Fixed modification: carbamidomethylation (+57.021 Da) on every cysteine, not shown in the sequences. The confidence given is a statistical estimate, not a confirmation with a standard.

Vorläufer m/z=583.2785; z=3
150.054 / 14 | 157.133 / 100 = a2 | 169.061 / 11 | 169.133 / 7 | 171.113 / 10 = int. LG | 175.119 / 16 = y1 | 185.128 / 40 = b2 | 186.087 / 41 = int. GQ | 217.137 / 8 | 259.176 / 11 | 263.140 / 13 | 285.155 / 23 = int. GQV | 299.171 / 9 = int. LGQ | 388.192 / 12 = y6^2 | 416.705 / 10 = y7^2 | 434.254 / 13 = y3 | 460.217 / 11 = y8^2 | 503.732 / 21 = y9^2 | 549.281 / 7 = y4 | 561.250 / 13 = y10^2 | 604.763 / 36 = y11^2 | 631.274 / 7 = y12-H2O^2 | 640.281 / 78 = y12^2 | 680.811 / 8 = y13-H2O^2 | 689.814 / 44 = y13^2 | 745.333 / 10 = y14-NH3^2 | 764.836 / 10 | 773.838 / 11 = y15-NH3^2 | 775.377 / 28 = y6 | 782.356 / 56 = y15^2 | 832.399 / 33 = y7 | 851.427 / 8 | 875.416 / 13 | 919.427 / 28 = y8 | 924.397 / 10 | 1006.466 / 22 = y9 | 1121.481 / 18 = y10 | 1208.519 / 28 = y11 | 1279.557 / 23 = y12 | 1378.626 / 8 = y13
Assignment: ALGQVASDSSGPEDMKR, probability 0.99
Modified residues: none
Molecular formula: C70H118N22O28S
Mass error: -4.0 ppm
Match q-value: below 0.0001
Measured neutral mass: 1746.814 Da
Order taken from the database: A1-L2, G3-Q4, P12-E13, M15-K16

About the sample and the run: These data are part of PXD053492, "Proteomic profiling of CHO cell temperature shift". Derived from Cricetulus griseus. The study asks how lowering culture temperature changes the proteome of a monoclonal antibody-producing CHO-K1 cell line. Shake-flask cultures were grown at 37 °C, and after 48 h some flasks were shifted to 31 °C while the others stayed at 37 °C. Cells were sampled for label-free LC-MS/MS proteomics. Recorded for this sample: strain: CHO-K1 (monoclonal antibody producing); material: cells; medium: SFM-II; treatment: 37 °C (no shift). Protein digestion was performed with trypsin. How were the spectra acquired? On Orbitrap Eclipse, using HCD.